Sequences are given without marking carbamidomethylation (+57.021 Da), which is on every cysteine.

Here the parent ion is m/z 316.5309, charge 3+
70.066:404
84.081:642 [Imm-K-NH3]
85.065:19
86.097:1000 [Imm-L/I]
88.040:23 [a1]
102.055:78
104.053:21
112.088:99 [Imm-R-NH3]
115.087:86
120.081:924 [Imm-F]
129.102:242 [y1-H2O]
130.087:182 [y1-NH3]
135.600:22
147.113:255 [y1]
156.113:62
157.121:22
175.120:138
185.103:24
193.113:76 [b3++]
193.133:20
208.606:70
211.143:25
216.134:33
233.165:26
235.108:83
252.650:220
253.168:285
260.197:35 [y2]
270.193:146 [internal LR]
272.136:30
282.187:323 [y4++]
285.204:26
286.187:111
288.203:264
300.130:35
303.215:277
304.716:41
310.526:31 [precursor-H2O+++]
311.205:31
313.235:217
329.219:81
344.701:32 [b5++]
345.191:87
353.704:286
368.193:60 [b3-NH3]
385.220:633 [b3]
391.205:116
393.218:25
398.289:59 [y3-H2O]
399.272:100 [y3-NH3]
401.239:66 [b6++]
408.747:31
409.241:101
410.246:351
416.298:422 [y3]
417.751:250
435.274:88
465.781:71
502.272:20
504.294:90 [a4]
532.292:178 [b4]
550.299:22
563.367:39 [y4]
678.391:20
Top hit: DLRFRLK, probability 0.40; alternatively DLRFRIK, probability 0.40; alternatively none of these, probability 0.20
Precursor neutral mass: 946.571 Da

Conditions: The sample is from Homo sapiens. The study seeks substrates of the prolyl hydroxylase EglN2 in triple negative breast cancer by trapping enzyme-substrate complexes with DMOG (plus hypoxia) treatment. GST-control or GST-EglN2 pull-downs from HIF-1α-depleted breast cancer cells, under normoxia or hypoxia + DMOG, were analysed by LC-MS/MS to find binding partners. Proteolysis: trypsin. The mass spectrometer used was Q Exactive, with HCD as the fragmentation method.